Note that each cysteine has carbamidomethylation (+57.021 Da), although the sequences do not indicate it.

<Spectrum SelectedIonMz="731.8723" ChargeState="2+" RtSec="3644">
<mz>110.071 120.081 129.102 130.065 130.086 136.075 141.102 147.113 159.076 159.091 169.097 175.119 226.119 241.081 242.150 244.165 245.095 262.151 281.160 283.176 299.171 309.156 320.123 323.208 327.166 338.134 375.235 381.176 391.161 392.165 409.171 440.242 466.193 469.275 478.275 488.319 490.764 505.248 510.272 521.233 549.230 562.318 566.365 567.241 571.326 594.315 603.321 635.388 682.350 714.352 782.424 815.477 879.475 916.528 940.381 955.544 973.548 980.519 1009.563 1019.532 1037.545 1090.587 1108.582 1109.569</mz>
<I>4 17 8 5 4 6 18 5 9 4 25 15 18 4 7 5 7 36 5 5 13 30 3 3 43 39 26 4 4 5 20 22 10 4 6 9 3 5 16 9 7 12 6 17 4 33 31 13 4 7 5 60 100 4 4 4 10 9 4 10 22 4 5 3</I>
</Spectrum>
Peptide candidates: {"QEPAGTPM(ox)FLLSR": 0.99}
Modified residues: oxidation on M8
Chemical formula: C64H103N17O20S
Matched intensity: 78%
Bond coverage: 11 of 12
Source protein: Desmoglein-3 (DSG3, P32926)
Residues: 201-213
Protein's organism: Homo sapiens
Order not fixed by the main ion series: Q1-E2
Fragment matches: {"879.475": "y7", "815.477": "y7-CH4SO", "327.166": "a3", "338.134": "b3-NH3", "262.151": "y2", "594.315": "y11-H2O²⁺", "603.321": "y11²⁺", "375.235": "y3", "169.097": "int. PA", "440.242": "y7²⁺", "1037.545": "y9", "409.171": "b4-NH3", "226.119": "int. PAG", "141.102": "int. PA-CO", "567.241": "b6-NH3", "120.081": "Imm-F", "510.272": "y9-H2O²⁺", "175.119": "y1", "635.388": "y5", "466.193": "b5-NH3", "1019.532": "y9-H2O", "973.548": "y9-CH4SO", "488.319": "y4", "159.076": "int. GT", "980.519": "y8", "245.095": "int. PM(ox)", "1108.582": "y10", "782.424": "y6", "392.165": "int. PM(ox)F", "505.248": "int. PM(ox)FL", "571.326": "y11-CH4SO²⁺", "916.528": "y8-CH4SO", "241.081": "b2-NH3", "490.764": "y8²⁺"}

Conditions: Species of origin: Homo sapiens. Experimental condition: material: serum antibodies; extract: desmoglein affinity-purified (bound) fraction; method: LC-MS/MS, Q Exactive Plus. Fragmented using HCD.